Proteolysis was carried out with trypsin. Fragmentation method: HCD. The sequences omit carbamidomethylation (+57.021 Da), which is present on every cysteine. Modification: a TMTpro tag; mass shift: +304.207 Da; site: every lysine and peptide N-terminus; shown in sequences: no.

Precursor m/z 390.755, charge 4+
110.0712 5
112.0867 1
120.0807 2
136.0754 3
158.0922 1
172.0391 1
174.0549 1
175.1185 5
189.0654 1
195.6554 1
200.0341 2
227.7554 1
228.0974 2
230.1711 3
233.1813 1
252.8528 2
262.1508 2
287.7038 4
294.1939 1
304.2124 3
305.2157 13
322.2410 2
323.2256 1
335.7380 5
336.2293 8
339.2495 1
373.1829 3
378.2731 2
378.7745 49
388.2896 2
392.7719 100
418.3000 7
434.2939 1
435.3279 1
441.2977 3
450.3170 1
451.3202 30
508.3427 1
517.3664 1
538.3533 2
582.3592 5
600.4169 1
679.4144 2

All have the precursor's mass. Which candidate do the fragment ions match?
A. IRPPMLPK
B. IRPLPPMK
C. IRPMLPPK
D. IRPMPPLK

B
b and y ions with a match: 4 for A, 8 for B, 4 for C and 4 for D.

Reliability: confident, 99%
Marked peaks: 451.3202 = y1+ | 582.3592 = y2+ | 679.4144 = y3+ | 418.3000 = b1+ | 287.7038 = b2++ | 336.2293 = b3++ | 392.7719 = b4++ | 441.2977 = b5++ | 434.2939 = y1-NH3+ | 112.0867 = imm R-NH3 | 305.2157 = whole tag